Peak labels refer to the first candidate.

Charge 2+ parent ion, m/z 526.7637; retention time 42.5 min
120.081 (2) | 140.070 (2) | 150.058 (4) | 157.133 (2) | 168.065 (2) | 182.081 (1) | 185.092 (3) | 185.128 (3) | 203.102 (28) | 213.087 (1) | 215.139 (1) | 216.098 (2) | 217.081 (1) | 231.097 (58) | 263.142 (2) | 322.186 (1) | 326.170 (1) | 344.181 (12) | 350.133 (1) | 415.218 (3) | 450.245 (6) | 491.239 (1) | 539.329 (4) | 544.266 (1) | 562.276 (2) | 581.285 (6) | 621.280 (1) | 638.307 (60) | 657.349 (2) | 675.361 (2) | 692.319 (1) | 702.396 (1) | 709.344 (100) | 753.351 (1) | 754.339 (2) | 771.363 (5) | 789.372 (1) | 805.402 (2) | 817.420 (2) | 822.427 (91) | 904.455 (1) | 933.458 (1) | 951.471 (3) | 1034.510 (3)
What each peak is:
y2	322.19
y3	450.25
y4	581.29
y5	638.31
y6	709.34
y7	822.43
y8	951.47
b2	231.10
b3	344.18
b4	415.22
y5-NH3	621.28
y6-NH3	692.32
y7-NH3	805.40
y8-H2O	933.46
b2-H2O	213.09
b3-H2O	326.17
a2	203.10
IA-CO internal	157.13
IA internal	185.13
imm F	120.08
Top hit: TEIAGMQRF
Est. probability: 0.99
Calculated monoisotopic mass: 1051.5121 Da
Error: +0.7 ppm
Cleavages seen: 7 of 8
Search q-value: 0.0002
Source protein: Intermembrane lipid transfer protein VPS13B (VPS13B, Q7Z7G8)
Position in protein: 525-533
Residues whose order the peaks leave open: R8-F9

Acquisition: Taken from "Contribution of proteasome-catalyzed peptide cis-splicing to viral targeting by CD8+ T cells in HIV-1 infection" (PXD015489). Species sampled: Homo sapiens. Sample details: strain: C8166; material: T cell line cells; treatment: HIV-1 IIIB infection; extract: HLA class I-bound peptides (W6/32 immunoprecipitation). The peptides were not produced by a protease digestion step. Source instrument: Orbitrap Fusion Lumos.